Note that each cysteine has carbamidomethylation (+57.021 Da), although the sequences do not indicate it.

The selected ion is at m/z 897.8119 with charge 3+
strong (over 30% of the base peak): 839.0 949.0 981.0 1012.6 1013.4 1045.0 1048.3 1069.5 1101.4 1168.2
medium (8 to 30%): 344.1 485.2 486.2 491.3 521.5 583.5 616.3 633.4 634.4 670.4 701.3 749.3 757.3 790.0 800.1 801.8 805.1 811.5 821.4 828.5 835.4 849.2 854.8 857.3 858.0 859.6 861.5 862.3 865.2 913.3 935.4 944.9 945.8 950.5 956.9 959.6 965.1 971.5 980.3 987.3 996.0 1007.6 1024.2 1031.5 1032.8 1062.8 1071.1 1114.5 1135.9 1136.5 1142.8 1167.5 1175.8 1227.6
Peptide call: DDLFIKAIQRTVLM[Oxidation]MGSRIEPIE (prob. 0.80) / DDLFIKAIQRTVLMM[Oxidation]GSRIEPIE (prob. 0.05)
The peaks do not settle the modification site.
Measured neutral mass: 2690.414 Da
Fragment annotation (first sequence): y9 at 1031.5 | y16 2+ at 944.9 | y18 2+ at 1045.0 | y19 2+ at 1101.4 | b3 at 344.1 | b4 at 491.3 | b13 2+ at 757.3 | b17-H2O 2+ at 959.6

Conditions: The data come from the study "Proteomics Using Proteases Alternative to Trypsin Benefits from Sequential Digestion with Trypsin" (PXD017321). The sample is from Schizosaccharomyces pombe OY26. Conditions of this sample: strain: oy26; material: whole cell lysate; extract: in-gel digest with AspN. For digestion, Asp-N was used. Fragmentation: CID; instrument: LTQ Orbitrap Elite. Fragment m/z values are accurate only to about 0.5.